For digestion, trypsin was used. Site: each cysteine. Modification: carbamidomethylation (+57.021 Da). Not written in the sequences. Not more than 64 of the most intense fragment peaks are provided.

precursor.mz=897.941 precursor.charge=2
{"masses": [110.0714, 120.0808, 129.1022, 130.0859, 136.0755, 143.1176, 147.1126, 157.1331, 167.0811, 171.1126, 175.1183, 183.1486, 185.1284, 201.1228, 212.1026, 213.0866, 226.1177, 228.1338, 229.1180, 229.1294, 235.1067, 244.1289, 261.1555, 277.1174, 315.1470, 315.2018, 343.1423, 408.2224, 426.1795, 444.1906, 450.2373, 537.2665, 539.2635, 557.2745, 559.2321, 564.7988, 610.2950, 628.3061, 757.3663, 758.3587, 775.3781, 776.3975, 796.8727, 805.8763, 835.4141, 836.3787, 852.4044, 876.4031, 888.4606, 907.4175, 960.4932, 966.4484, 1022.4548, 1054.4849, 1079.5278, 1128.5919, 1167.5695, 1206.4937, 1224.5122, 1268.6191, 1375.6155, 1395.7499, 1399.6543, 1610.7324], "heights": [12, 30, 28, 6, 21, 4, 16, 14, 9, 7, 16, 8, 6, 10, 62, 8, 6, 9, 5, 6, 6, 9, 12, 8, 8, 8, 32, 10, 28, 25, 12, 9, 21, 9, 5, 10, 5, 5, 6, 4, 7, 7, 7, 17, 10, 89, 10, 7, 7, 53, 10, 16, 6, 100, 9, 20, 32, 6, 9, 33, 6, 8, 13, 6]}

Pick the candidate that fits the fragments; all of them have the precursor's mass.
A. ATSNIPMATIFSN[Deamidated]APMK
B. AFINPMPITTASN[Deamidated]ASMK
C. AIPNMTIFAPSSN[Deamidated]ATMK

AIPNMTIFAPSSN[Deamidated]ATMK, labeled C. The matched b and y ions number 1 for A, 1 for B and 12 for C.

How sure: strong
Interpreted peaks:
120.0808 → immonium F
129.1022 → y1-H2O
130.0859 → y1-NH3
147.1126 → y1
157.1331 → a2
185.1284 → b2
212.1026 → internal PN
343.1423 → internal PNM
444.1906 → internal PNMT
450.2373 → y4
557.2745 → internal PNMTI
559.2321 → internal PSSN[Deamidated]AT
610.2950 → b6-H2O
628.3061 → b6
796.8727 → y15-H2O(2+)
805.8763 → y15(2+)
836.3787 → y8
888.4606 → b8
907.4175 → y9
1054.4849 → y10
1167.5695 → y11
1268.6191 → y12
1399.6543 → y13